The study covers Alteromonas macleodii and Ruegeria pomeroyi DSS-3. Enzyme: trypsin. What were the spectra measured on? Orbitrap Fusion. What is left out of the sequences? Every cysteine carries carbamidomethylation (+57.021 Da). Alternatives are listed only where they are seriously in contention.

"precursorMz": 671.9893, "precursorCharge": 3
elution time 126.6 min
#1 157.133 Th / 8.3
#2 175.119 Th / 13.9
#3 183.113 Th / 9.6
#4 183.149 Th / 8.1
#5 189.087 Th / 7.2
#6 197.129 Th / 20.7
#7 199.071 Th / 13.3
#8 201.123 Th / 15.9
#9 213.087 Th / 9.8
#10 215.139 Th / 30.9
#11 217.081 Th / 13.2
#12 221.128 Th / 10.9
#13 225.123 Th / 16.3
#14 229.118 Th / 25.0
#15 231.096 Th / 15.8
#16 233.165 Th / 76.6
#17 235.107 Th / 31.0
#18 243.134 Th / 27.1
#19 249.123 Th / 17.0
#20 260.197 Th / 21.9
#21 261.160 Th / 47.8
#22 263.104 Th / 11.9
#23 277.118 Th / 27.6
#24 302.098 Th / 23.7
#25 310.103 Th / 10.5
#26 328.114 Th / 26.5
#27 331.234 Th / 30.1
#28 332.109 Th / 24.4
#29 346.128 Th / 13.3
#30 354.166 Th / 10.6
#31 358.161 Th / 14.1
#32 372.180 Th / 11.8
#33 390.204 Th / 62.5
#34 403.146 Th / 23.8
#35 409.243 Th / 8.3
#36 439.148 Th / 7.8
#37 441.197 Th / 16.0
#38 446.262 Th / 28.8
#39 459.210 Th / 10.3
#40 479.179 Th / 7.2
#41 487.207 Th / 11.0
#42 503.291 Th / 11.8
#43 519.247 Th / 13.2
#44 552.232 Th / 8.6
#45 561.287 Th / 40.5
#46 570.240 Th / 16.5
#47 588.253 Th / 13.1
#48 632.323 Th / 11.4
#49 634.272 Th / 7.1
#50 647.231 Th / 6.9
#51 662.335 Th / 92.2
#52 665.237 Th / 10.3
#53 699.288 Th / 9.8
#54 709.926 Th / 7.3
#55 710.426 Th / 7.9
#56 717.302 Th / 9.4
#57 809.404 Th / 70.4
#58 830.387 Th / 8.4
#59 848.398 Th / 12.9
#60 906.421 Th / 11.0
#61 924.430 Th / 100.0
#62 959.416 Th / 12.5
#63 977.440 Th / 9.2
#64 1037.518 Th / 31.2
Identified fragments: 260.20 = y(2) +LK | 331.23 = y(3) +A | 446.26 = y(4) +D | 561.29 = y(5) +D | 662.34 = y(6) +T | 809.40 = y(7) +F | 924.43 = y(8) +D | 1037.52 = y(9) +L | 261.16 = b(2) +LF | 390.20 = b(3) +E | 503.29 = b(4) +L | 632.32 = b(5) +E | 848.40 = b(7) +DT | 977.44 = b(8) +E | 906.42 = y(8)-H2O | 830.39 = b(7)-H2O | 233.17 = a(2) | 189.09 = internal DT-CO | 199.07 = internal DT-H2O | 201.12 = internal LD-CO | 213.09 = internal TE-H2O | 215.14 = internal EL-CO | 217.08 = internal DT | 221.13 = internal FT-CO | 225.12 = internal EL-H2O | 229.12 = internal LD | 231.10 = internal TE | 235.11 = internal DF-CO | 243.13 = internal EL | 249.12 = internal FT | 263.10 = internal DF | 277.12 = internal FE | 302.10 = internal DDA | 332.11 = internal TDD | 358.16 = internal LED | 403.15 = internal TDDA | 459.21 = internal LEDT | 479.18 = internal DFTD | 487.21 = internal ELED | 519.25 = internal FELE
Sequences that fit:
* LFELEDTELDFTDDALK	0.99
Chemical formula: C90H136N18O34
Calculated monoisotopic mass: 2012.9466 Da
Error: -0.3 ppm
Share of listed intensity explained: 80%
Species: Ruegeria pomeroyi